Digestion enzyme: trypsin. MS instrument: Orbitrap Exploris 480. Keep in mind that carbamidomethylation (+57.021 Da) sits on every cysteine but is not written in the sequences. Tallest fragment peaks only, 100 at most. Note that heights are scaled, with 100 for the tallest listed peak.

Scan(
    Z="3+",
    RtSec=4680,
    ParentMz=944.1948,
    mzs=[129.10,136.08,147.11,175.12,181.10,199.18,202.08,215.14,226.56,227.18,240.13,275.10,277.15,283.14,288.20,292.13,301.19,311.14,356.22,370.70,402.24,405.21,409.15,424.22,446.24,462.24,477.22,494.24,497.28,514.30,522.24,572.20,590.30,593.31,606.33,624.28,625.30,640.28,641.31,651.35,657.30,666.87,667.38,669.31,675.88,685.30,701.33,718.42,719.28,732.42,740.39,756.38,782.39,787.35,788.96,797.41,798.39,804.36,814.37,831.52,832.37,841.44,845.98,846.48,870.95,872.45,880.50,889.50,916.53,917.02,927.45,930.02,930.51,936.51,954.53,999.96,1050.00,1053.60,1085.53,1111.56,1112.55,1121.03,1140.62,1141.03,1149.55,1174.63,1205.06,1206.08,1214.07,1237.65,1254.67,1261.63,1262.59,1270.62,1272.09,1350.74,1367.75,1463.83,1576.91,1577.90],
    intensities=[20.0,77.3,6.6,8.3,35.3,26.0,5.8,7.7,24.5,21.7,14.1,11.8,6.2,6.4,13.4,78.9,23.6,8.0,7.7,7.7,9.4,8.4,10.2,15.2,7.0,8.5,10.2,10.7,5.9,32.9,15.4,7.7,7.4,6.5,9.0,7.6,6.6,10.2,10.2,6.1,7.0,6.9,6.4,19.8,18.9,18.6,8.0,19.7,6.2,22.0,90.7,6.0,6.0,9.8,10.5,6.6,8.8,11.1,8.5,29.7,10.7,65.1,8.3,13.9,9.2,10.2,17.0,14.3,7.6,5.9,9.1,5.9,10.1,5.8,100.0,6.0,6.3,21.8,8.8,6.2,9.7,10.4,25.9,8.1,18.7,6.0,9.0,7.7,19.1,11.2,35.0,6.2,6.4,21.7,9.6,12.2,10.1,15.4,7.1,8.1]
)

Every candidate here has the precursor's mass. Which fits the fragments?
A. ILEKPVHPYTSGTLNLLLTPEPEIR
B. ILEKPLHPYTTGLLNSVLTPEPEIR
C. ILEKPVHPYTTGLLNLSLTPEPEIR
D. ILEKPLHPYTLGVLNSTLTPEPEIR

The peptide is ILEKPLHPYTTGLLNSVLTPEPEIR (B).

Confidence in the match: confident, 98%
Peak annotations:
136.08: immonium Y
175.12: y1
199.18: a2
202.08: NS internal
215.14: LT internal
227.18: b2
288.20: y2
356.22: b3
370.70: y6++
497.28: y4-NH3
514.30: y4
666.87: b12-H2O++
675.88: b12++
732.42: b13++
740.39: y6
788.96: b14++
831.52: b7
841.44: y7
845.98: b15++
846.48: b15++ iso1
880.50: b16-H2O++
889.50: b16++
930.02: b17-H2O++
930.51: b17-NH3++
936.51: y8-H2O
954.53: y8
1053.60: y9
1140.62: y10
1237.65: y11-NH3
1254.67: y11
1350.74: b12
1367.75: y12
1463.83: b13
1576.91: b14